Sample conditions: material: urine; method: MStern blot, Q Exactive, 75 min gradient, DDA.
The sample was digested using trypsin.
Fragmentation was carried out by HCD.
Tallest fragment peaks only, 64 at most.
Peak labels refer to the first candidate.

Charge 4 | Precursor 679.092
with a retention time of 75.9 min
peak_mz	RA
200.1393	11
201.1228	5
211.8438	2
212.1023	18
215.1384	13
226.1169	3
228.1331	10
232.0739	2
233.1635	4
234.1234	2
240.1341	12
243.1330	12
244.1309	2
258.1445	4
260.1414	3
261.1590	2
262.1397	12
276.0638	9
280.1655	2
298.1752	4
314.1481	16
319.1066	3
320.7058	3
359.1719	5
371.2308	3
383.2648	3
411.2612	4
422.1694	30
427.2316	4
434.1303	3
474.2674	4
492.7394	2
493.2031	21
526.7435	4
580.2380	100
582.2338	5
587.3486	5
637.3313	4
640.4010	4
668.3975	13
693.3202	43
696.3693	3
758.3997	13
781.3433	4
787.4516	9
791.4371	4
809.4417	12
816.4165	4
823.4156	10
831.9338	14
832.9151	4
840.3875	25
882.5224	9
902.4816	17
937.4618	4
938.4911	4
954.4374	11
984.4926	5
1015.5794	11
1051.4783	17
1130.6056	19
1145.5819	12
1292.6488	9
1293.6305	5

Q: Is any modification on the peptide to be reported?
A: Yes: carbamidomethylation on C21.

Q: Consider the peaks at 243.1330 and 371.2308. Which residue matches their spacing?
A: The spacing of 128.0978 matches lysine (K), whose residue mass is 128.0950.

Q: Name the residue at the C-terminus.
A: K (lysine).

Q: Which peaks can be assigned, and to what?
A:
- y_5, 580.2380
- y_6, 693.3202
- y_3, 422.1694
- y_7, 840.3875
- y_4, 493.2031
- internal-PN, 212.1023
- y_9, 1051.4783
- b_14²⁺, 831.9338
- b_13²⁺, 758.3997
- a_2, 215.1384
- b_6, 668.3975
- internal-EK-H2O, 240.1341
- b_2, 243.1330
- y_2, 262.1397
- y_8, 954.4374
- b_14-NH3²⁺, 823.4156
- b_8, 882.5224
- internal-C[Carbamidomethyl]D, 276.0638
- internal-NFP, 359.1719
- internal-SL, 201.1228
- internal-PSLL, 411.2612
- internal-EK, 258.1445
- internal-FL-CO, 233.1635
- internal-PSL, 298.1752
- a_6, 640.4010
- internal-SAC[Carbamidomethyl], 319.1066
- internal-SAC[Carbamidomethyl]D, 434.1303
- b_3, 371.2308
- internal-MK, 260.1414
- y_2-H2O, 244.1309
- internal-PSL-H2O, 280.1655
- internal-FL, 261.1590
- internal-AC[Carbamidomethyl], 232.0739

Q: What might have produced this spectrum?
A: IEKPSLLTMMKENFPNFLSAC[Carbamidomethyl]DK
Chance of being right: 99%

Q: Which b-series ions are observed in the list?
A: b2, b3, b6, b8, b13 and b14.

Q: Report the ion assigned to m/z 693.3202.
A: m/z: 693.3202 | Ion: y_6 | Description: the last 6 residues (LSACDK), charge 1+

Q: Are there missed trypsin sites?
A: 1, on the C-terminal side of K11.